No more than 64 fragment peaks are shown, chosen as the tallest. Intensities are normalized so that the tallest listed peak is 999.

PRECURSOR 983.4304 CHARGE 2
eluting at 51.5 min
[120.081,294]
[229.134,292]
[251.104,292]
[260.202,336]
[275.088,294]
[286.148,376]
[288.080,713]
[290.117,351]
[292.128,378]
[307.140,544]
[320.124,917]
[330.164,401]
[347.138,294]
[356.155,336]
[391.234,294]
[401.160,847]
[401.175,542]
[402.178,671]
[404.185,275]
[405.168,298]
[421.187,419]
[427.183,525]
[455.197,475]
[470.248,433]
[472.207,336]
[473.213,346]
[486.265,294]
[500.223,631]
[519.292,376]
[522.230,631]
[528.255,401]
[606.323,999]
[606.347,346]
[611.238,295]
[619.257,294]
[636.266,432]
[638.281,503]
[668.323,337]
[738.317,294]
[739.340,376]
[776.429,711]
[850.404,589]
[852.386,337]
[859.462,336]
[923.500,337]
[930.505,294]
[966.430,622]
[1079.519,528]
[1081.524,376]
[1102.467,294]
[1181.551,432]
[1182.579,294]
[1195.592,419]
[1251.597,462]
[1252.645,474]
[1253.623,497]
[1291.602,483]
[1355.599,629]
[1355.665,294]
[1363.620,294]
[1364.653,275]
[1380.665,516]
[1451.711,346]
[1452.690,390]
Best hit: FGDYQC[Carbamidomethyl]NSAM[Oxidation]GISQMLK (confidence 99%)
PTMs: carbamidomethylation on C6 and oxidation on M10
Calculated monoisotopic mass: 1964.8431 Da
Precursor error: +1.6 ppm
Bond coverage: 7 of 16
From protein: Arginine--tRNA ligase, cytoplasmic (Rars1, Q9D0I9)
Protein positions: 110-126
Fragment annotation: 606.323 = y5; 320.124 = b3; 776.429 = y7; 1355.599 = y12; 1291.602 = y12-CH4SO; 292.128 = a3; 519.292 = y4; 1081.524 = y10; 859.462 = y8-CH4SO; 611.238 = b5; 120.081 = Imm-F; 347.138 = SQM internal; 391.234 = y3; 930.505 = y9-CH4SO

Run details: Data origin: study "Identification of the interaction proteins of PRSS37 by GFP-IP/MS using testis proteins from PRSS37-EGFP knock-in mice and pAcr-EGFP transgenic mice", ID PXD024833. Sample from Mus musculus. Sample details: material: testis; genotype: PRSS37-EGFP knock-in heterozygous; extract: anti-GFP immunoprecipitation. Proteins were cut into peptides with trypsin. Run on TripleTOF 5600.